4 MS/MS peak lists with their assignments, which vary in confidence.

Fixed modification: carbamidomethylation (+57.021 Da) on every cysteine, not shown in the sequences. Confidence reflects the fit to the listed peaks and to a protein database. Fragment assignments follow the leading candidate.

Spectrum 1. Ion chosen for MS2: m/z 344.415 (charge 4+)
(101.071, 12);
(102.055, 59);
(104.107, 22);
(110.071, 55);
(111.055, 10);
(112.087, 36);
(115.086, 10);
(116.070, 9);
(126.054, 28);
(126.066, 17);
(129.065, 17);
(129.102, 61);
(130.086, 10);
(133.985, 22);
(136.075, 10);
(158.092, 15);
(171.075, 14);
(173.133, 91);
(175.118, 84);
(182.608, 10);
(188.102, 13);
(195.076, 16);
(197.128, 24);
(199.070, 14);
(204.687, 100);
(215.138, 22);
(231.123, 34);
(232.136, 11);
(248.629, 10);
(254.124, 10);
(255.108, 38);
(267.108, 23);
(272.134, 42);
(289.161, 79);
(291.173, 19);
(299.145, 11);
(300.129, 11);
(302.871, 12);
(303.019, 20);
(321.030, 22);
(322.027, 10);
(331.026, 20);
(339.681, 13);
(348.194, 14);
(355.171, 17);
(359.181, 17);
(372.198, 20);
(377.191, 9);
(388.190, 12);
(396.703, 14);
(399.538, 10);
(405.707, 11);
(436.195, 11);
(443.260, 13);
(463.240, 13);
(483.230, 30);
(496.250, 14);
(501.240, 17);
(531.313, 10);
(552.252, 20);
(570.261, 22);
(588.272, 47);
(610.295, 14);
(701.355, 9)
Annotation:
175.12: y1+
289.16: y2+
436.20: y3+
610.30: b5+
405.71: b7++
158.09: y1-NH3+
272.13: y2-NH3+
372.20: y3-CH4SO+
501.24: y4-CH4SO+
588.27: y5-CH4SO+
701.36: y6-CH4SO+
199.07: b2-NH3+
463.24: b4-H2O+
396.70: b7-H2O++
188.10: a2+
496.25: int TKHE
102.06: imm(E)
110.07: imm(H)
112.09: imm(R-NH3)
Peptide candidates:
- NTKHEISEM(ox)NR 0.99

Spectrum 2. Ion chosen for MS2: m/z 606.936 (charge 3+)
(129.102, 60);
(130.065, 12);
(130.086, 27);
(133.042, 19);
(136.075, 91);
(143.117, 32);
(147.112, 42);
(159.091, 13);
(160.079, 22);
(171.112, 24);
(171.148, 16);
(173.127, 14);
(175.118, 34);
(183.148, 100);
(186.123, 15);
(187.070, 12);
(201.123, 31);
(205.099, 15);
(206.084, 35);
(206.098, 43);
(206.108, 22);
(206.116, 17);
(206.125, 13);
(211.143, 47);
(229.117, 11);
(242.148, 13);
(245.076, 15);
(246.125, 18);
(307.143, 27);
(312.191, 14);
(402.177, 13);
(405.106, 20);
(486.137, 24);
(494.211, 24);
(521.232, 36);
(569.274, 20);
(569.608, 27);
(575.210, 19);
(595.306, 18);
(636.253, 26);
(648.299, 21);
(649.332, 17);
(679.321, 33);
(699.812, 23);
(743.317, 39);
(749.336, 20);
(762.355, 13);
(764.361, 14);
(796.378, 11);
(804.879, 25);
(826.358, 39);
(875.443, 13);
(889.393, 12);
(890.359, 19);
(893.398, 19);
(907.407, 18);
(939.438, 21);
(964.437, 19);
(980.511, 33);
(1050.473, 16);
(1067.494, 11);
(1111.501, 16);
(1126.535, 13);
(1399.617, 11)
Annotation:
147.11: y1+
743.32: y7+
890.36: y8+
171.11: b2+
575.21: b5+
129.10: y1-H2O+
130.09: y1-NH3+
679.32: y7-CH4SO+
826.36: y8-CH4SO+
939.44: y9-CH4SO+
1067.49: y10-CH4SO+
143.12: a2+
133.04: imm(C(cam))
Peptide candidates:
- VADECIQIM(ox)GGM(ox)GFMK 0.50
- VADECIQIM(ox)GGMGFM(ox)K 0.35

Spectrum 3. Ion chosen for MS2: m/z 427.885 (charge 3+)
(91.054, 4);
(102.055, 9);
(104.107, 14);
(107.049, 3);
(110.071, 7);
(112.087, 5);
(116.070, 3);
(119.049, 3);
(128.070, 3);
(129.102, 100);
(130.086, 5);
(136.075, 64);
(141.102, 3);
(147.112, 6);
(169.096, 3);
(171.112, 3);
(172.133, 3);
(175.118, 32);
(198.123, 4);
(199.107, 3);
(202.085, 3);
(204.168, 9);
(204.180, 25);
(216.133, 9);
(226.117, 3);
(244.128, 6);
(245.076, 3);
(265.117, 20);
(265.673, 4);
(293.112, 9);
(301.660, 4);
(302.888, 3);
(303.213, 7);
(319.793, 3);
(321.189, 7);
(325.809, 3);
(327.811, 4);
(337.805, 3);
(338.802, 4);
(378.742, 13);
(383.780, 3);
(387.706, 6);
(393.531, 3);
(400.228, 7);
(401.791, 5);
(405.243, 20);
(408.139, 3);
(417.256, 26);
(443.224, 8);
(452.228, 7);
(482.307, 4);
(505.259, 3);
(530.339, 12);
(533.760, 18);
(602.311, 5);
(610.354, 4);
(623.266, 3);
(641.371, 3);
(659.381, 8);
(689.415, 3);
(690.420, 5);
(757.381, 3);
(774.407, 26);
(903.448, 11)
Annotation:
175.12: y1+
303.21: y2+
417.26: y3+
530.34: y4+
265.67: y4++
659.38: y5+
774.41: y6+
387.71: y6++
903.45: y7+
452.23: y7++
533.76: y8++
216.13: b2+
623.27: b5+
400.23: y3-NH3+
641.37: y5-H2O+
321.19: y5-H2O++
757.38: y6-NH3+
443.22: y7-H2O++
198.12: b2-H2O+
199.11: b2-NH3+
245.08: int ED
265.12: int YE-CO
293.11: int YE
408.14: int YED
102.06: imm(E)
112.09: imm(R-NH3)
136.08: imm(Y)
Peptide candidates:
- SKYEDEINKR 0.99

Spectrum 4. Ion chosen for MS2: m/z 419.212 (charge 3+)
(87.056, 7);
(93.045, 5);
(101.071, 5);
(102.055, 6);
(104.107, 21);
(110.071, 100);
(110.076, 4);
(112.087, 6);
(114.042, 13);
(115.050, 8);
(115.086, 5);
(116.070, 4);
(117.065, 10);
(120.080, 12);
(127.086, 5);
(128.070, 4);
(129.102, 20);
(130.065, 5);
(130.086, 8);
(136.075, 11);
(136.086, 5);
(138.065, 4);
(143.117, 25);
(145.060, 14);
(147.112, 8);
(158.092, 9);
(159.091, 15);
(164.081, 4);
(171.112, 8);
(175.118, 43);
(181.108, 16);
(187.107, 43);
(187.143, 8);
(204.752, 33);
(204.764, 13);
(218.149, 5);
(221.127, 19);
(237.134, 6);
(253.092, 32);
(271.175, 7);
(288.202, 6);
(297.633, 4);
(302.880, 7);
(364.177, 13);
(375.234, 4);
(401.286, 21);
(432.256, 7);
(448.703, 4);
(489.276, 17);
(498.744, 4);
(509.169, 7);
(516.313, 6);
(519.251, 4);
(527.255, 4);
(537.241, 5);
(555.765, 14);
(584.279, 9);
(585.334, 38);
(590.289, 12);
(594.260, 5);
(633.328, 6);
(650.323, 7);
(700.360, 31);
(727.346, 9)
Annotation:
175.12: y1+
519.25: y4+
590.29: y5+
727.35: y6+
364.18: y6++
171.11: b2+
158.09: y1-NH3+
448.70: y7-NH3++
584.28: y10-NH3++
143.12: a2+
87.06: imm(N)
102.06: imm(E)
110.07: imm(H)
112.09: imm(R-NH3)
159.09: imm(W)
Peptide candidates:
- AVATWHANTER 0.55
- other 0.45

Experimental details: The sample derives from Mus musculus. Proteolysis was carried out with trypsin. Fragment spectra were generated by HCD and measured on Q Exactive.